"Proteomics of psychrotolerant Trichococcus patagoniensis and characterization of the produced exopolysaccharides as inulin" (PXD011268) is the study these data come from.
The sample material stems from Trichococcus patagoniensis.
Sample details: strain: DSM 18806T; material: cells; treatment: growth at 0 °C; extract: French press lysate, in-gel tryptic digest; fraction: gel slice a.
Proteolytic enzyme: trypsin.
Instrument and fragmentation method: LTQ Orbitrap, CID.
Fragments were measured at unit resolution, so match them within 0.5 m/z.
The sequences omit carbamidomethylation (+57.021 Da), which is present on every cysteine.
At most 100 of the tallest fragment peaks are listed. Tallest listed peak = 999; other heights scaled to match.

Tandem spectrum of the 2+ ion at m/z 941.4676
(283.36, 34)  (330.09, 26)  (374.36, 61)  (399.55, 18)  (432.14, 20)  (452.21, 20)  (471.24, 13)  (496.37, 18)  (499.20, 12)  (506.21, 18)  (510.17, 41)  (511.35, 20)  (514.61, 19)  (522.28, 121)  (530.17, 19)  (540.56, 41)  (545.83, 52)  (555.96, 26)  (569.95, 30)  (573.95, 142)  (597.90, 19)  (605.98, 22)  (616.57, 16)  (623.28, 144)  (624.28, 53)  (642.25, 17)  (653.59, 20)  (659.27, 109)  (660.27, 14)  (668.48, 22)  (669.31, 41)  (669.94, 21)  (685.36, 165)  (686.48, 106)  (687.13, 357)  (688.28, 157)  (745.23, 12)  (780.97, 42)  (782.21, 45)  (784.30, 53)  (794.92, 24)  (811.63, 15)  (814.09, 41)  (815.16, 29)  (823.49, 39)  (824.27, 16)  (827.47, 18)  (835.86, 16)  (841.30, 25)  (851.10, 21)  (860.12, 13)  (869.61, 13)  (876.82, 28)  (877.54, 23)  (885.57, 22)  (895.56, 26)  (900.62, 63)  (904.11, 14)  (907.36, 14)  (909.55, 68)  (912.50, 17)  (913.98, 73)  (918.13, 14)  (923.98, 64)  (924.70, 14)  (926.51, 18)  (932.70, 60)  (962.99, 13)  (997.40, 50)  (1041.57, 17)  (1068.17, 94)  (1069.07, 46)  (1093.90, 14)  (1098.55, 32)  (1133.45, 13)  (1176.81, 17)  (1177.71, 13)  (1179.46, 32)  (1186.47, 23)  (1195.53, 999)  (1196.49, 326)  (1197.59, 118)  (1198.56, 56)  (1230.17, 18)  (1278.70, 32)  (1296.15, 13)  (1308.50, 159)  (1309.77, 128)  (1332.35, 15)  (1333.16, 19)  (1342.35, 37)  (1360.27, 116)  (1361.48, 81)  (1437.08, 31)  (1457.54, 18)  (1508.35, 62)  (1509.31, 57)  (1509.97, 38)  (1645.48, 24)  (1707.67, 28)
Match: M(ox)LIAELPGVGAEYPM(diox)SR (prob. 0.80)
Observed mass: 1880.921 Da
Explained peaks: 522.28 is y4, 685.36 is y5, 814.09 is y6, 1098.55 is y10, 1195.53 is y11, 1308.50 is y12, 573.95 is b5, 687.13 is b6, 784.30 is b7, 841.30 is b8, 997.40 is b10, 1068.17 is b11, 1360.27 is b13, 1707.67 is b16, 669.31 is b6-H2O, 823.49 is b8-H2O, 1179.46 is b12-H2O, 659.27 is a6, 688.28 is b6 isotope, 1069.07 is b11 isotope, 1196.49 is y11 isotope